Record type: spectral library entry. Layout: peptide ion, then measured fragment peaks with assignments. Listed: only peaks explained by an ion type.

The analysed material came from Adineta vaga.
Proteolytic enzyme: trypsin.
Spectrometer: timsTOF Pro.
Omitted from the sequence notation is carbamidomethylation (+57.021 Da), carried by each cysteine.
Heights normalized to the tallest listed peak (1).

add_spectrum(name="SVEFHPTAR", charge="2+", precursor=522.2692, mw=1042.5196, masses=np.array([291.161,316.151,427.231,429.212,444.257,513.261,572.284,581.316,600.277,728.390,839.425,840.410,857.429,956.494]), heights=np.array([0.05,0.13,0.10,0.14,1.00,0.05,0.21,0.49,0.08,0.51,0.08,0.17,0.63,0.07]), assignment=["y5(2+)","b3","y4-NH3","y7(2+)","y4","prec-H2O(2+)","a5","y5","b5","y6","y7-H2O","y7-NH3","y7","y8"])
Estimated confidence: near certain, 99%